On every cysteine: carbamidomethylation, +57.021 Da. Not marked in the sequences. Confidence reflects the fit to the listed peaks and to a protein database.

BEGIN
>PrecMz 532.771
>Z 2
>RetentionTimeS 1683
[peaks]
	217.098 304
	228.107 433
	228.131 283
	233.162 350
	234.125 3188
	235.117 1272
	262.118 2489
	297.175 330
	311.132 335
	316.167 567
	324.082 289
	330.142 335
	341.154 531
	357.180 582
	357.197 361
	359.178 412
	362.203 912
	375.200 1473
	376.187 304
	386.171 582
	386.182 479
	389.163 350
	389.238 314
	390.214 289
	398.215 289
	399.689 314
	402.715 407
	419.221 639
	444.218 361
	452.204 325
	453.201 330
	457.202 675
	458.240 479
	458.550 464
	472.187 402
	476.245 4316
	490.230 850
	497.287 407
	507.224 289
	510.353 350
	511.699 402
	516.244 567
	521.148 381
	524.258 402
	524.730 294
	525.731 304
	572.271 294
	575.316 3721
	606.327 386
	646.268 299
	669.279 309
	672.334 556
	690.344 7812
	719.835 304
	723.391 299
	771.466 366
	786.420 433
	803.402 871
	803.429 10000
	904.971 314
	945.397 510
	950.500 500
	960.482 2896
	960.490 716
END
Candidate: NFLDVGGGASK (prob. 0.99)
Modifications: none
Elemental formula: C46H73N13O16
Matched intensity: 63%
Backbone bonds with an ion: 7 of 10
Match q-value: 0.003
Protein: Succinate--CoA ligase [ADP-forming] subunit beta (sucC, Q57AX2)
Position in protein: 295-305
Species: Brucella abortus
Neutral mass: 1063.527 Da
Labelled peaks:
y9	803.429
y8	690.344
y6	476.245
y7	575.316
a2	234.125
b2	262.118
b3	375.200
y4	362.203
b4	490.230
y5	419.221
y8-H2O	672.334
y10	950.500
y6-H2O	458.240
p-NH3++	524.258
b3-H2O	357.197
FLD internal	376.187
b5-NH3	572.271

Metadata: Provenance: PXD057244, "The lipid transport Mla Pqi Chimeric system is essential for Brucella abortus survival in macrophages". Biological source: Brucella abortus. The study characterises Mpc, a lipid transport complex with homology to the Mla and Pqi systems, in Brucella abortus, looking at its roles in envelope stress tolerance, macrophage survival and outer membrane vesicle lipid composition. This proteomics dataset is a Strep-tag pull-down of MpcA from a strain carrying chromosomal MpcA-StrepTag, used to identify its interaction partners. Conditions of this sample: material: cell lysate; extract: Strep-tag affinity pull-down of MpcA (MagStrep XT beads). The digest was prepared with trypsin. For these measurements the instrument was timsTOF Pro.